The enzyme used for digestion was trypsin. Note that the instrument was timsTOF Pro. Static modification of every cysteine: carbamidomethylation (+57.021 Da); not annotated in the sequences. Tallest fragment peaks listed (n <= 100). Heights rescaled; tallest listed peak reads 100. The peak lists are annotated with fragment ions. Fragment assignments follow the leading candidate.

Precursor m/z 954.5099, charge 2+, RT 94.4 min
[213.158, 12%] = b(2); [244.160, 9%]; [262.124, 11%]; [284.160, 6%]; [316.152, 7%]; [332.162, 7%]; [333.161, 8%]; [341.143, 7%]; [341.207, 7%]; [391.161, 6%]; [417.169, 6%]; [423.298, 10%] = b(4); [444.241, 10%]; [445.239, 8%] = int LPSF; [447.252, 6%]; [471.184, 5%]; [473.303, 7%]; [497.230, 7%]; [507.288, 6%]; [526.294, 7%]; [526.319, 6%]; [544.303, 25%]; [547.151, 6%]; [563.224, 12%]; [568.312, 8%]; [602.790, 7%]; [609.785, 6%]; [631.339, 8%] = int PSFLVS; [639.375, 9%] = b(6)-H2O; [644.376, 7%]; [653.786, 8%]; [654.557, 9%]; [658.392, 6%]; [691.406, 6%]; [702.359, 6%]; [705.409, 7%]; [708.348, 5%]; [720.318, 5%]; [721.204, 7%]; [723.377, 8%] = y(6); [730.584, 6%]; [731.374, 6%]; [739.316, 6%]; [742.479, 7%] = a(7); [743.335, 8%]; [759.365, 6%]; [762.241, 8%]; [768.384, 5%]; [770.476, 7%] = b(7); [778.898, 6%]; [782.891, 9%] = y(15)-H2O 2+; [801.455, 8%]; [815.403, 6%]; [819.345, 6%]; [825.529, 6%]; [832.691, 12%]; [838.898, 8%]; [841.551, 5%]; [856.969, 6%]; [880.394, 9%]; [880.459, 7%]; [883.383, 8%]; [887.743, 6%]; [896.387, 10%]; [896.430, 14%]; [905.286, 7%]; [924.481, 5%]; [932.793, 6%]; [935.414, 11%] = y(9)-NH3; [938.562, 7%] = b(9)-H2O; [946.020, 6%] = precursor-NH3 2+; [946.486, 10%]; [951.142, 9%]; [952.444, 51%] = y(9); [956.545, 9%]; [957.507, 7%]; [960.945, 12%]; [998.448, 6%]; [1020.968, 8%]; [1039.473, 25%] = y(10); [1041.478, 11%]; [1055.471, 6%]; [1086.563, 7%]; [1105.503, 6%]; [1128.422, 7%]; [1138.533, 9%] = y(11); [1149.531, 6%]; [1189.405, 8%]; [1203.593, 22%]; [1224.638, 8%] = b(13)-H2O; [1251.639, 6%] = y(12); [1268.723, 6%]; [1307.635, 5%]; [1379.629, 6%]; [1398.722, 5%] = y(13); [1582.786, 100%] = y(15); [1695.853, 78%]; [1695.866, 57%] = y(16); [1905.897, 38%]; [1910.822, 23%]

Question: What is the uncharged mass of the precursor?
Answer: 1907.005 Da = 2 × (m/z − 1.00728).

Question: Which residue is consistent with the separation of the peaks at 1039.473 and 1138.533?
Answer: Difference 99.060, in line with valine (V) (residue mass 99.068).

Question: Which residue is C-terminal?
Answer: The residue is lysine (K).

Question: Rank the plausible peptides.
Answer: VILPSFLVSGGDGFQMIK (high)

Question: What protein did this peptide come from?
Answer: 5'-nucleotidase (NT5E, Q05927), residues 495 to 512.